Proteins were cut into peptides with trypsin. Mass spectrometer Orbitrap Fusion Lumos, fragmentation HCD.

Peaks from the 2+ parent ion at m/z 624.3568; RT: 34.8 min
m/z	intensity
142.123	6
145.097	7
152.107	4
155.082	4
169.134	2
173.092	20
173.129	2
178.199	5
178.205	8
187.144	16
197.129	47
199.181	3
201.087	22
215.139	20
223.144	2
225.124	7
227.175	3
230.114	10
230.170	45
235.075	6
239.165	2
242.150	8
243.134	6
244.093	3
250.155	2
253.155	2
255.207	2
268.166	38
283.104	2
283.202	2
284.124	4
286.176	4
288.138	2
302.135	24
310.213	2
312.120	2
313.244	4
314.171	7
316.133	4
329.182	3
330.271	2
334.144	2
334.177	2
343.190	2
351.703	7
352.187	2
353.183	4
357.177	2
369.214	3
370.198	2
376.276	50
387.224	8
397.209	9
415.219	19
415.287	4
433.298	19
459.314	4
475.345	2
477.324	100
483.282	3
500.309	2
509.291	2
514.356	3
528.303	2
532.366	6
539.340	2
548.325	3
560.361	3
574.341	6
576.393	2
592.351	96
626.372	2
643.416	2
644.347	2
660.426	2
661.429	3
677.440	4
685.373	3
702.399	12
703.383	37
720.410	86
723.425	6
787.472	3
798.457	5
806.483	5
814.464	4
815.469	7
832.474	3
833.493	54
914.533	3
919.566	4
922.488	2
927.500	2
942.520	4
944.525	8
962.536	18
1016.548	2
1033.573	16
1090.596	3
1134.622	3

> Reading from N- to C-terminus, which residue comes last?
Lysine, K.

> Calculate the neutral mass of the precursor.
1246.699 Da [(m/z − 1.00728) × 2].

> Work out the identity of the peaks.
376.28  y1
477.32  y2
592.35  y3
720.41  y4
833.49  y5
962.54  y6
1033.57  y7
1134.62  y8
215.14  b2
286.18  b3
415.22  b4
528.30  b5
459.31  y2-H2O
574.34  y3-H2O
702.40  y4-H2O
703.38  y4-NH3
351.70  y4-H2O++
944.53  y6-H2O
1016.55  y7-NH3
197.13  b2-H2O
268.17  b3-H2O
397.21  b4-H2O
187.14  a2
387.22  a4
500.31  a5
145.10  internal TA-CO
155.08  internal TA-H2O
173.09  internal TA
201.09  internal AE
225.12  internal EL-H2O
242.15  internal LQ
243.13  internal EL
244.09  internal QD
284.12  internal TAE-H2O
302.14  internal TAE
314.17  internal AEL
357.18  internal LQD
230.17  whole tag

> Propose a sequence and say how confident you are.
LTAELQDTK[TMT6plex] (high)

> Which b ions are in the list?
b2, b3, b4 and b5.